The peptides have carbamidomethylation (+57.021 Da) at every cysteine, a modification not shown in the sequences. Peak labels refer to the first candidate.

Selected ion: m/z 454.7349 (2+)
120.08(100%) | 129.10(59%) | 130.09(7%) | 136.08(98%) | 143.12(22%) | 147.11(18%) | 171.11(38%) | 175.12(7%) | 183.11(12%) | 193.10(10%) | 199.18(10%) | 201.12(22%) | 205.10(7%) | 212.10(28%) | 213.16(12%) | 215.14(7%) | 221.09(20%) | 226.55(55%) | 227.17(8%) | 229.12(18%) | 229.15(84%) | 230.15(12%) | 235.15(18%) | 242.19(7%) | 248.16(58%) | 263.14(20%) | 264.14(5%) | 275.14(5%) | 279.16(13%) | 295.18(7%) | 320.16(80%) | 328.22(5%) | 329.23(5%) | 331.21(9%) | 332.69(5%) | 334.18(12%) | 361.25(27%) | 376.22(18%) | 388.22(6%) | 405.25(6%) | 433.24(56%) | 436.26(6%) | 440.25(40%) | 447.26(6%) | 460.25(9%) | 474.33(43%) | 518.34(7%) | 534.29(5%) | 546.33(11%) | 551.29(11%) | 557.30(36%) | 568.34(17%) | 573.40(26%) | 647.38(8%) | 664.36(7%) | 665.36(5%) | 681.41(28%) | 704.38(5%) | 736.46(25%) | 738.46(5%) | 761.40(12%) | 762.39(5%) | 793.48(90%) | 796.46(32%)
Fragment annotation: 120.08: immonium F | 175.12: y1 | 205.10: b2 | 279.16: y5^2 | 331.21: y3 | 460.25: y4 | 557.30: y5 | 761.40: y7
Proposed sequence: FGFPEGVR (85%); alternatively none of these (15%)
Mods: none; Formula: C43H61N11O11; Monoisotopic mass: 907.4552 Da; Precursor error: +0.0 ppm; Bonds covered: 6 of 7; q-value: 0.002; Taxon: Fervidobacterium changbaicum; Neutral mass: 907.455 Da; Termini: one end was not made by the enzyme; Stretches of unproven order: G6-V7

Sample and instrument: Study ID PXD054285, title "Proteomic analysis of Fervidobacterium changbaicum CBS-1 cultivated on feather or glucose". Species of origin: Fervidobacterium changbaicum. Proteolysis: trypsin. Data acquired on Orbitrap Exploris 480.